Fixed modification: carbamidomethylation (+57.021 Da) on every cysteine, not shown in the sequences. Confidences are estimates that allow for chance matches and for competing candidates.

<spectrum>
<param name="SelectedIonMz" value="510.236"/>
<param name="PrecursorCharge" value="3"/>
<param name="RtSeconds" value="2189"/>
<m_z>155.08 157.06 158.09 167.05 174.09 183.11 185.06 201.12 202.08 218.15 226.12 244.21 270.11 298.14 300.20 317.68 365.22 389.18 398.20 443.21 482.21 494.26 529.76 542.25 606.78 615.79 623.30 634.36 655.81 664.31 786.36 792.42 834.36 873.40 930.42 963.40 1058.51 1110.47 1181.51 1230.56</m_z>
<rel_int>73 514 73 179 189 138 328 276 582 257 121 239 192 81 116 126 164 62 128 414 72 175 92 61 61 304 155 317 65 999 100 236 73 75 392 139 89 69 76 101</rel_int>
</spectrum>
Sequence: SNPGDKGSYEEFAK
Confidence: 0.99
Could also be: -
Modified residues: none; Explained intensity: 67%; Backbone bonds with an ion: 10 of 13; From protein: Flavodoxin-like domain-containing protein (EHI_198580, C4LWQ4)
Peak identities: 155.08 (internal PG); 174.09 (a2); 183.11 (y3²⁺); 185.06 (b2-NH3); 201.12 (y2-NH3); 202.08 (b2); 218.15 (y2); 270.11 (internal PGD); 365.22 (y3); 398.20 (internal PGDK); 443.21 (y12³⁺); 494.26 (y4); 529.76 (y9²⁺); 606.78 (y11-H2O²⁺); 615.79 (y11²⁺); 623.30 (y5); 664.31 (y12²⁺); 786.36 (y6); 873.40 (y7); 930.42 (y8); 1058.51 (y9); 1230.56 (y11)

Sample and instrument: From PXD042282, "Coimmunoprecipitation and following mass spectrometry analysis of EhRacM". The sample analysed here came from Entamoeba histolytica HM-1:IMSS. Sample conditions: strain: HM-1:IMSS; material: trophozoites; genotype: empty vector (pEhEx-HA mock); treatment: DSP crosslinking; medium: BIS medium; extract: anti-HA co-immunoprecipitation eluate. Digestion of the proteins employed trypsin. Spectra from Orbitrap Fusion Lumos.